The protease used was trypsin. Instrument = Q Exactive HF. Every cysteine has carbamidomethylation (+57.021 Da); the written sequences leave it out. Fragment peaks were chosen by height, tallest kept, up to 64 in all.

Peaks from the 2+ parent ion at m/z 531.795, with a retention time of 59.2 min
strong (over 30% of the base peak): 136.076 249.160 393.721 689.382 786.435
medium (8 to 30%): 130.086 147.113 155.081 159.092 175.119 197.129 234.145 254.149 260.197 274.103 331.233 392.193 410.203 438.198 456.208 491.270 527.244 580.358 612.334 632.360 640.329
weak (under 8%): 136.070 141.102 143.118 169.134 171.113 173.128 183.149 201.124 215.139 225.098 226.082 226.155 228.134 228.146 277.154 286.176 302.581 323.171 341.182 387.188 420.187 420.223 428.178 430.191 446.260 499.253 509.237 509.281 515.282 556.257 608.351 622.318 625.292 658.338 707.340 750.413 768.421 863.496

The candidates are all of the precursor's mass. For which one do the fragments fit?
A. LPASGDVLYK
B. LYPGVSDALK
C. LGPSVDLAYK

B
Matched b and y ions stand at 2 for A, 9 for B and 2 for C.

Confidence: 0.99
Interpreted peaks: 147.113 = y1; 260.197 = y2; 331.233 = y3; 446.260 = y4; 632.360 = y6; 689.382 = y7; 786.435 = y8; 393.721 = y8 2+; 277.154 = b2; 130.086 = y1-NH3; 515.282 = y5-H2O; 768.421 = y8-H2O; 249.160 = a2; 155.081 = internal PG; 254.149 = internal PGV; 274.103 = internal SDA; 341.182 = internal PGVS; 387.188 = internal SDAL; 456.208 = internal PGVSD; 527.244 = internal PGVSDA; 136.076 = immonium Y